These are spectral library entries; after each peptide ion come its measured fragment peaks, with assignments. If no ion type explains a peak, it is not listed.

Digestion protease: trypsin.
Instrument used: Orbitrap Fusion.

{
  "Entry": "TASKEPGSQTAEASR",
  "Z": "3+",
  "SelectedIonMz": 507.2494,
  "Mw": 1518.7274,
  "ms2": [[145.0967, 100, "a2"], [155.0818, 8, "b2-H2O"], [173.0918, 64, "b2"], [175.1190, 9, "y1"], [216.1336, 26, "internal SK"], [260.1233, 7, "b3"], [262.1503, 8, "y2"], [327.1661, 16, "b7-H2O^2"], [333.1887, 38, "y3"], [345.1775, 29, "internal SKE"], [370.1699, 7, "internal PGSQ"], [372.6860, 17, "y7-H2O^2"], [416.2138, 11, "internal ASKE"], [434.7084, 10, "b9-H2O^2"], [462.2315, 69, "y4"], [485.2385, 14, "b10-H2O^2"], [485.7283, 8, "b10-NH3^2"], [493.2401, 14, "y10-H2O^2"], [499.2520, 13, "b5-H2O"], [501.2452, 13, "p-H2O^3"], [502.2428, 21, "y10^2"], [517.2594, 17, "b5"], [533.2691, 96, "y5"], [634.3159, 100, "y6"], [665.3203, 17, "y13-H2O^2"], [671.3295, 13, "b7"], [674.3300, 40, "y13^2"], [709.8407, 8, "y14^2"], [740.3564, 13, "b8-H2O"], [744.3685, 8, "y7-H2O"], [745.3508, 12, "y7-NH3"], [758.3668, 15, "b8"], [762.3751, 8, "y7"], [886.4285, 11, "b9"], [985.4641, 12, "y10-H2O"], [986.4640, 14, "y10-NH3"], [1003.4808, 60, "y10"], [1114.5082, 8, "y11-H2O"], [1132.5269, 9, "y11"]]
}
Est. probability: 99%

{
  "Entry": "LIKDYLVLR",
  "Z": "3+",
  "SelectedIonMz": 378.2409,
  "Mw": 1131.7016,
  "ms2": [[136.0748, 14, "imm Y"], [158.0919, 5, "y1-NH3"], [175.1182, 44, "y1"], [185.1641, 10, "internal LV-CO"], [199.1797, 24, "a2"], [213.1581, 5, "internal LV"], [227.1762, 6, "b2"], [242.1873, 4, "internal IK"], [244.1286, 8, "internal KD"], [271.1757, 10, "y2-NH3"], [288.2022, 61, "y2"], [357.2127, 6, "internal IKD"], [387.2708, 100, "y3"], [392.1818, 10, "internal DYL"], [407.1901, 10, "internal KDY"], [445.2601, 7, "y7-NH3^2"], [453.7742, 17, "y7^2"], [470.2983, 7, "b4"], [500.3534, 16, "y4"], [510.3198, 6, "y8^2"], [520.2753, 9, "internal IKDY"], [605.3662, 11, "a5"], [633.3586, 21, "b5"], [663.4198, 18, "y5"], [746.4443, 6, "b6"], [778.4434, 33, "y6"]]
}
Est. probability: 99%

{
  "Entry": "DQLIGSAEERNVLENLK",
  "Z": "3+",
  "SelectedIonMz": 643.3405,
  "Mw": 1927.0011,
  "ms2": [[199.1801, 18, "internal LI-CO"], [226.0815, 6, "b2-H2O"], [227.0655, 10, "b2-NH3"], [227.1749, 12, "internal LI"], [244.0923, 65, "b2"], [260.1967, 4, "y2"], [329.1809, 2, "a3"], [340.1499, 4, "b3-NH3"], [357.1763, 31, "b3"], [374.2391, 4, "y3"], [470.2632, 3, "b4"], [503.2818, 4, "y4"], [557.8144, 4, "y9^2"], [616.3636, 4, "y5"], [656.8223, 4, "b12^2"], [657.8550, 4, "y11^2"], [701.3683, 10, "y12^2"], [713.3657, 5, "b13^2"], [720.8773, 3, "y13-H2O^2"], [729.8805, 100, "y13^2"], [777.4103, 3, "y14-H2O^2"], [777.9110, 4, "y14-NH3^2"], [786.4224, 76, "y14^2"], [842.9636, 66, "y15^2"], [1312.6427, 7, "b12"]]
}
Est. probability: 99%

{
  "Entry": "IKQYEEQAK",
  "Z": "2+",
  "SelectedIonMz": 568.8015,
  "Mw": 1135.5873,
  "ms2": [[129.1010, 100, "y1-H2O"], [130.0851, 3, "y1-NH3"], [147.1111, 7, "y1"], [218.1482, 6, "y2"], [225.1584, 2, "b2-NH3"], [242.1846, 25, "b2"], [292.1263, 3, "internal QY"], [328.1968, 2, "y3-H2O"], [346.2082, 5, "y3"], [370.2432, 15, "b3"], [439.2031, 4, "y7-H2O^2"], [439.7054, 4, "y7-H2O^2 13C"], [448.2133, 4, "y7^2"], [475.2486, 10, "y4"], [503.7459, 9, "y8-NH3^2"], [512.2571, 46, "y8^2"], [515.2898, 3, "b4-H2O"], [559.7853, 2, "p-H2O^2"], [560.2874, 8, "p-NH3^2"], [604.2903, 11, "y5"], [767.3553, 38, "y6"], [877.4030, 14, "y7-H2O"], [878.3903, 33, "y7-NH3"], [895.4126, 62, "y7"], [990.4971, 2, "b8"]]
}
Est. probability: 99%

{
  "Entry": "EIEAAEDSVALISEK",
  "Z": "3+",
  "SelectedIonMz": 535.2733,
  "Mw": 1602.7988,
  "ms2": [[147.1121, 9, "y1"], [157.1331, 10, "internal AL-CO"], [171.1122, 3, "internal VA"], [173.0916, 3, "y3-H2O^2"], [185.1280, 6, "internal AL"], [199.1798, 6, "internal LI-CO"], [201.0865, 9, "internal EA"], [201.1231, 4, "internal IS"], [215.1384, 13, "a2"], [225.1231, 11, "b2-H2O"], [227.1746, 4, "internal LI"], [243.1332, 4, "b2"], [258.1444, 6, "y2-H2O"], [272.1243, 4, "internal EAA"], [276.1555, 7, "y2"], [316.1118, 4, "internal AED"], [354.1655, 14, "b3-H2O"], [363.1871, 36, "y3"], [401.1652, 4, "internal EAAE"], [425.2029, 19, "b4-H2O"], [443.2132, 5, "b4"], [476.2712, 37, "y4"], [486.2580, 3, "a5"], [496.2429, 12, "b5-H2O"], [514.2535, 7, "b5"], [589.3548, 40, "y5"], [625.2842, 4, "b6-H2O"], [643.2924, 5, "b6"], [660.3923, 100, "y6"], [758.3197, 5, "b7"], [759.4600, 14, "y7"], [827.3425, 14, "b8-H2O"], [845.3519, 11, "b8"], [846.4895, 7, "y8"], [943.5037, 3, "y9-H2O"], [961.5189, 7, "y9"]]
}
Est. probability: 99%